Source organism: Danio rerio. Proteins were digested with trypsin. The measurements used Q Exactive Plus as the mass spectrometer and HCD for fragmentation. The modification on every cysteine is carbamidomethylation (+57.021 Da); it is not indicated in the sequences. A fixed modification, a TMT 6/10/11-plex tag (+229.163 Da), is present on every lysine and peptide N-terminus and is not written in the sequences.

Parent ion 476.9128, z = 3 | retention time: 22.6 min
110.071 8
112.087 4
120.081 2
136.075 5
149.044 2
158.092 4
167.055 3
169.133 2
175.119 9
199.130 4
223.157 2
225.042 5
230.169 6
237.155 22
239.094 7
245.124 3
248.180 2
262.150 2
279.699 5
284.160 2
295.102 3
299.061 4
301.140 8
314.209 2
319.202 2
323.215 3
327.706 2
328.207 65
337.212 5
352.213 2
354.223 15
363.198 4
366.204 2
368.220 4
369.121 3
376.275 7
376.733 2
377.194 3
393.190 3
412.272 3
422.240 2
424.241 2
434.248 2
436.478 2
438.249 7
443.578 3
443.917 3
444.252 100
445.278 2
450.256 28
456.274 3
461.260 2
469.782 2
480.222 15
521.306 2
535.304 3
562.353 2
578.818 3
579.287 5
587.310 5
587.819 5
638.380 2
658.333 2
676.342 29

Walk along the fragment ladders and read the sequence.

The precursor, m/z 476.9128 with charge state 3+, has neutral mass 1427.717 Da.

y series, C-terminal residue first, counted from water plus a proton (19.018):
y1 175.119: +156.101 = R
y2 262.150: +87.031 = S
y3 393.190: +131.040 = M
y4 480.222: +87.032 = S
y5 579.287: +99.065 = V
y6 676.342: +97.055 = P
MH+ minus the last y ion: 752.38 = an unresolved gap

Result: <gap 752.38>PVSMSR, incomplete where a mass is shown.

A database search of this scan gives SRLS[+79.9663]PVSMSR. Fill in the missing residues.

[+229.1629]-SRLS[+79.9663] accounts for the 752.38 gap (calc. 752.378).
The peptide's calculated mass is 1427.716 Da.

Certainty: very high, 99%
Ions assigned: y1 +R (175.12); y2 +S (262.15); y3 +M (393.19); y4 +S (480.22); y5 +V (579.29); y6 +P (676.34); b2++ +SR (237.16); b4++ +LS[+79.9663] (377.19); y1-NH3 (158.09); y2-NH3 (245.12); y6-H2O (658.33); b2-NH3 (456.27); b4-H3PO4++ (328.21); b5-H3PO4++ (376.73); b7-H3PO4++ (469.78); b8-H3PO4++ (535.30); b9-H3PO4++ (578.82); parent-H3PO4+++ (444.25); internal PVS (284.16); imm(R-NH3) (112.09); tag ion (230.17)